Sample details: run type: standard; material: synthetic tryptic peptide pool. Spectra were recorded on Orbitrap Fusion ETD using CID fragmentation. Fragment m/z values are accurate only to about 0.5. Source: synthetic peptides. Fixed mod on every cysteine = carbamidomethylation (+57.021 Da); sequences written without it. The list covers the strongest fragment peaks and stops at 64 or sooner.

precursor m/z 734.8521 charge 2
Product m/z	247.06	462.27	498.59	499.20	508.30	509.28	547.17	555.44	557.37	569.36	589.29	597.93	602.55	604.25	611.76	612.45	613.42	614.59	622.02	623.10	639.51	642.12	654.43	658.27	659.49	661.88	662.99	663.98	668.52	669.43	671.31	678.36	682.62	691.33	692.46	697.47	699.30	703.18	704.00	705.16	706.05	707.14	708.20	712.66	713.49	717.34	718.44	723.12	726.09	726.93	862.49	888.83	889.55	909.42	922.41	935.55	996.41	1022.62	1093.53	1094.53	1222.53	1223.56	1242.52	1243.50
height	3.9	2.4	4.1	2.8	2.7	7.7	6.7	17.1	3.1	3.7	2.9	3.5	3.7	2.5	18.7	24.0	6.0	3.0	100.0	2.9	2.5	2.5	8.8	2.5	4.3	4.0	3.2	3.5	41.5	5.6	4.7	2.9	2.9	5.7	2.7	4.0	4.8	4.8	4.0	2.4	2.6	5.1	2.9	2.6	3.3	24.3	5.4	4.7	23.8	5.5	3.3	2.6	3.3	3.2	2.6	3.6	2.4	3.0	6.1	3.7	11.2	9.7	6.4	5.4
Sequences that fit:
  LLPSANHSDSAELD (confidence 0.99)
Modifications: none
Chemical formula: C61H97N17O25
Error: +3.7 ppm
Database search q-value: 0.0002
Measured neutral mass: 1467.690 Da
Cleavage: one end was not made by the enzyme
Order taken from the database: P3-D9
Peak identities: y12(2+) = 622.02, b13(2+) = 668.52, prec-18(2+) = 726.09, b12(2+) = 611.76, b12 = 1222.53, b12 M+1 = 1223.56, y12 = 1242.52, b11 = 1093.53, y12 M+1 = 1243.50, y2 = 247.06, b11 M+1 = 1094.53, b9 = 935.55, b10 = 1022.62